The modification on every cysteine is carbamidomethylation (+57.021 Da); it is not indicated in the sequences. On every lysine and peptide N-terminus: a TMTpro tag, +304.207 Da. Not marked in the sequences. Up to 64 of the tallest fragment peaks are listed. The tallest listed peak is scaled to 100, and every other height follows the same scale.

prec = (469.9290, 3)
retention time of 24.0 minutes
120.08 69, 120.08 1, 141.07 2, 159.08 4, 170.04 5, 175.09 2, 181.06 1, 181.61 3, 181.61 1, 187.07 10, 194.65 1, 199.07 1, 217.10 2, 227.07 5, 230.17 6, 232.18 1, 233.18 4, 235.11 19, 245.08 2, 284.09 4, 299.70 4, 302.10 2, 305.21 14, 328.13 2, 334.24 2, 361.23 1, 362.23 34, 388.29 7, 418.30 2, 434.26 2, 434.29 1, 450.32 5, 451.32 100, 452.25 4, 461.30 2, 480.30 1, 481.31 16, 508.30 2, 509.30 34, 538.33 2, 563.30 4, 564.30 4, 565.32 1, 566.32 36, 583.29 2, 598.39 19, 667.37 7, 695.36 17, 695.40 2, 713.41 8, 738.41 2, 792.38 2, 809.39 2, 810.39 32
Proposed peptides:
  GFGEDFK | 99%
Precursor error: -2.8 ppm | Share of listed intensity explained: 82% | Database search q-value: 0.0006 | Organism: Homo sapiens | Measured neutral mass: 1406.765 Da
Peak annotations: 451.32 [y1], 598.39 [y2], 299.70 [y2(2+)], 713.41 [y3], 362.23 [b1], 509.30 [b2], 566.32 [b3], 695.36 [b4], 810.39 [b5], 434.29 [y1-17], 695.40 [y3-18], 792.38 [b5-18], 334.24 [a1], 481.31 [a2], 538.33 [a3], 667.37 [a4], 159.08 [int. GE-28], 187.07 [int. GE], 227.07 [int. ED-18], 245.08 [int. ED], 284.09 [int. GED-18], 302.10 [int. GED], 120.08 [imm. F], 305.21 [tag ion]

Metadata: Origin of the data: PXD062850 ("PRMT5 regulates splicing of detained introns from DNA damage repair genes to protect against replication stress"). Source species: Homo sapiens. Conditions of this sample: material: Merkel cell carcinoma cells. The protease used was trypsin. Spectra were recorded on Orbitrap Eclipse using HCD fragmentation.